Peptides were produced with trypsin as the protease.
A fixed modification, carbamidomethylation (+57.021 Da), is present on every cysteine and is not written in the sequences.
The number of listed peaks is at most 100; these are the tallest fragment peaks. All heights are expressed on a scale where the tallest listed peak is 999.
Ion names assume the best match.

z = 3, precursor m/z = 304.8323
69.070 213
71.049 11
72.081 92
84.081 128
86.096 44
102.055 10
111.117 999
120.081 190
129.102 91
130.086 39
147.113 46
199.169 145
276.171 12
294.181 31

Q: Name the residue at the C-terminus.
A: Lysine [K].

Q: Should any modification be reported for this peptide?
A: No, none.

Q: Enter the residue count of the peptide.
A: Peptide length = 7 residues.

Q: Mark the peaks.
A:
mz,ion
147.113,y1 +K
294.181,y2 +F
276.171,b2 +FK
129.102,y1-H2O
130.086,y1-NH3
72.081,imm(V)
84.081,imm(K-NH3)
102.055,imm(E)
120.081,imm(F)

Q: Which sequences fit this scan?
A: FKEDVFK, probability 99%

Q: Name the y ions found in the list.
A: y1 and y2.